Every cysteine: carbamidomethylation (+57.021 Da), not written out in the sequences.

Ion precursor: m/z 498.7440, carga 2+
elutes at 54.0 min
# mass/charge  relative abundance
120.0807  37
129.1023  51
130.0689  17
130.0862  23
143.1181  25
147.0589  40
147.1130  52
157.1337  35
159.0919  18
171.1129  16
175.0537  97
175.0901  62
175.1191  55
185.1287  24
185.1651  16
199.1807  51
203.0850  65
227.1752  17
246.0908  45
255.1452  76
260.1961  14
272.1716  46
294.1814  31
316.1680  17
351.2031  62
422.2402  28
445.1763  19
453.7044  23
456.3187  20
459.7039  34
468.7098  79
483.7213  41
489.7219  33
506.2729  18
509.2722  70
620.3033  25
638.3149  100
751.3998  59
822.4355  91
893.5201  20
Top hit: [Carbamyl]-MAIESAGFK
Estimated confidence: confident
Modified residues: carbamylation on the N-terminus
Chemical formula: C43H69N11O14S
Calculated mass: 995.4746 Da
Protein match: Calpain-1 catalytic subunit (CAPN1, P07384)
Taxon: Homo sapiens
Residues whose order the peaks leave open: none
Ion assignments:
147.1130  y1
294.1814  y2
351.2031  y3
422.2402  y4
509.2722  y5
638.3149  y6
751.3998  y7
822.4355  y8
175.0537  b1
246.0908  b2
129.1023  y1-H2O
130.0862  y1-NH3
620.3033  y6-H2O
147.0589  a1
157.1337  internal AI-CO
185.1287  internal AI
120.0807  imm(F)

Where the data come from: Species of origin: Homo sapiens. Experimental condition: clinical group: histologically normal; time: adult; material: CD4+ T cells; extract: basic reversed-phase peptide fractionation; method: basic reversed-phase fractionation, LTQ Orbitrap Elite; fraction: 03. Protein cleavage by trypsin. These are HCD spectra.